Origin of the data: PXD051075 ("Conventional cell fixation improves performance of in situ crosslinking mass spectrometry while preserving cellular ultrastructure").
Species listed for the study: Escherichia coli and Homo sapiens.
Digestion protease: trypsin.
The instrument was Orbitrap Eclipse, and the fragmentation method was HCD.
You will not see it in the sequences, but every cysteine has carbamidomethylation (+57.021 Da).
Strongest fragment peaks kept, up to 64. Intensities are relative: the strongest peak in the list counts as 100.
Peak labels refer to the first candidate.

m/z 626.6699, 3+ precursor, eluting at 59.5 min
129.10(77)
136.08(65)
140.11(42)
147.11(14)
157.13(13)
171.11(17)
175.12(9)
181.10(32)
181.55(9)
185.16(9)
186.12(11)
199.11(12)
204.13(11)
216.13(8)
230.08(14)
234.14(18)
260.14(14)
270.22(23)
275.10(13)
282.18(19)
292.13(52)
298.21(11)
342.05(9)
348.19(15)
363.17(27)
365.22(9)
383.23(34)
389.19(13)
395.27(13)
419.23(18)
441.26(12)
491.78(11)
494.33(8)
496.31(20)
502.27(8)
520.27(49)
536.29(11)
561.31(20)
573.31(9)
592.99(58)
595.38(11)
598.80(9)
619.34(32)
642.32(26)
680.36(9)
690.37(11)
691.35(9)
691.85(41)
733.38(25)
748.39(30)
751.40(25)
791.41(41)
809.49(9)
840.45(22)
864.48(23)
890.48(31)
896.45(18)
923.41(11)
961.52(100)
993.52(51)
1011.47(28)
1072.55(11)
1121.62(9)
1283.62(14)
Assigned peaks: 147.11: y1 +K, 234.14: y2 +S, 348.19: y3 +N, 419.23: y4 +A, 520.27: y5 +T, 619.34: y6 +V, 733.38: y7 +N, 896.45: y8 +Y, 1011.47: y9 +D, 598.80: y11^2 +GK, 1283.62: y12 +S, 642.32: y12^2, 691.85: y13^2 +V, 748.39: y14^2 +I, 840.45: y15^2 +K[+56.0262], 592.99: y16^3 +P, 199.11: b2 +TP, 383.23: b3 +K[+56.0262], 496.31: b4 +I, 595.38: b5 +V, 491.78: b9^2, 573.31: b10^2 +Y, 129.10: y1-18, 216.13: y2-18, 502.27: y5-18, 181.10: b2-18, 365.22: b3-18, 171.11: a2, 186.12: internal GK, 270.22: internal K[+56.0262]I-28, 282.18: internal PK[+56.0262], 298.21: internal K[+56.0262]I, 395.27: internal PK[+56.0262]I, 494.33: internal PK[+56.0262]IV, 136.08: immonium Y
Peptide: TPK[+56.0262]IVSGKDYNVTANSK (confidence 0.90)
Chemical formula: C82H136N22O28
Matched intensity: 57%
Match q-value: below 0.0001
Precursor neutral mass: 1876.988 Da
Residues whose order the peaks leave open: G7-K8